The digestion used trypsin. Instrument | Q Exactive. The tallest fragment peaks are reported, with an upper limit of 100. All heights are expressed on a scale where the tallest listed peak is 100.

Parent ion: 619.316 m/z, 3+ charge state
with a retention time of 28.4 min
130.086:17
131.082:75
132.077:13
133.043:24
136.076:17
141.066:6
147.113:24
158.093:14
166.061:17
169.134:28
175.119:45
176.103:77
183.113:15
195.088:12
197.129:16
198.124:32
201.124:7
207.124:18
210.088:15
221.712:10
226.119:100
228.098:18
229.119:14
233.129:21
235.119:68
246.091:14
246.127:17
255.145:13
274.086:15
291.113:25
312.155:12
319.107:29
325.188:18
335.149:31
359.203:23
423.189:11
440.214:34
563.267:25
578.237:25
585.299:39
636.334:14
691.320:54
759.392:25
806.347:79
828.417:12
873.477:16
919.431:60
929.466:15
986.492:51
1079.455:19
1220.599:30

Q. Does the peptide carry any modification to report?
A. Negative.

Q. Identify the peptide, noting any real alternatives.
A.
1. PQVDPVPHGTGSVPESPR | very strong, 99%

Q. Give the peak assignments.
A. 158.09 -> y1-NH3 | 175.12 -> y1 | 198.12 -> a2 | 226.12 -> b2 | 255.15 -> y2-NH3 | 312.16 -> internal VDP | 325.19 -> b3 | 359.20 -> y3 | 423.19 -> b4-NH3 | 440.21 -> b4 | 585.30 -> y5 | 636.33 -> b6 | 828.42 -> y8 | 929.47 -> y9 | 986.49 -> y10 | 1220.60 -> y12

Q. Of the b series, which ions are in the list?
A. b2, b3, b4 and b6.

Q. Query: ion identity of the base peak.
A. m/z 226.119 is b2: the first 2 residues (PQ), charge 1+.

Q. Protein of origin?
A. Fibrinogen A-alpha chain (O97641), residues 100 to 117; it is shared, with other genes numbering 2.

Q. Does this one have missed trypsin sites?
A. Missed sites: 0.